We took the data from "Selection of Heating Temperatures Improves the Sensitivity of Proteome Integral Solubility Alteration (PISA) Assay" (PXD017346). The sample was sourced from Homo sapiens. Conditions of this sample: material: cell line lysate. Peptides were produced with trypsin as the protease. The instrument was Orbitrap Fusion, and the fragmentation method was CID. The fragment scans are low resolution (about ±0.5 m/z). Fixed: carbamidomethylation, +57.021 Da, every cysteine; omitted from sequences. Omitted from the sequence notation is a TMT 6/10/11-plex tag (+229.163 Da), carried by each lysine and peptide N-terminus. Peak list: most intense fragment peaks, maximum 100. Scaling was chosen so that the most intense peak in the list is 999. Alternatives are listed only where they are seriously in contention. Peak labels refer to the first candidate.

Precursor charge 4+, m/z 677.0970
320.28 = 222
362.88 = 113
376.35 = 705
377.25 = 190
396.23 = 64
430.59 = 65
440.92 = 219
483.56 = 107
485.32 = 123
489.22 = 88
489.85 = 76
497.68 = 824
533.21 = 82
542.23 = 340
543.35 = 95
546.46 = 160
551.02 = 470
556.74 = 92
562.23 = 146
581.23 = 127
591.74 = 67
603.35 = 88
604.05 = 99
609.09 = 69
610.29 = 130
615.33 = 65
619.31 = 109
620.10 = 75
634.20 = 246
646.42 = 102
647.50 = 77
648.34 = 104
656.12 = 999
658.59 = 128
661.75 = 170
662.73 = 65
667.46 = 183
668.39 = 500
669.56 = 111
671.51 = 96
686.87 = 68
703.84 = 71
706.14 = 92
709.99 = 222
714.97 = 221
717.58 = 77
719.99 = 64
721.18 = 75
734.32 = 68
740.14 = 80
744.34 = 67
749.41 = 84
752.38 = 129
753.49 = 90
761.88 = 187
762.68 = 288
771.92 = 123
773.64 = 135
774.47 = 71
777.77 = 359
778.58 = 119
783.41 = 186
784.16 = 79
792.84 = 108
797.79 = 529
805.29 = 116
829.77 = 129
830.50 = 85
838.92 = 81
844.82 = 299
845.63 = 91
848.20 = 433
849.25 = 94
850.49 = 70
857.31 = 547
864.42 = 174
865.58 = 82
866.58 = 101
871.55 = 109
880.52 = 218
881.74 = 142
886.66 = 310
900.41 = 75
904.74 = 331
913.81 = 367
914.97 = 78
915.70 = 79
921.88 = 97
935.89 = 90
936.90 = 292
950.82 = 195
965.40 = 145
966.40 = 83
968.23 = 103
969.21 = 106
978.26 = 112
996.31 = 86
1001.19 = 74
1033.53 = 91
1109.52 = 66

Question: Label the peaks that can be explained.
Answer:
533.21: y4
648.34: y5
749.41: y6
864.42: y7
965.40: y8
857.31: y15(2+)
913.81: y16(2+)
485.32: b3
542.23: b4
752.38: b6
880.52: b7
761.88: b13(2+)
797.79: b14(2+)
717.58: b12-18(2+)
543.35: b4+i
865.58: y7+i
966.40: y8+i

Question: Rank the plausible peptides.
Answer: {"VGVGPLQLEDVDAAFTDTDCVVR": 0.99}

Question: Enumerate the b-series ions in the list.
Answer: b3, b4, b6, b7, b13 and b14.

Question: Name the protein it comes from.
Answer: Ubiquitin carboxyl-terminal hydrolase 19 (USP19, O94966), residues 133 to 155.

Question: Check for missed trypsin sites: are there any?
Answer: Count: 0.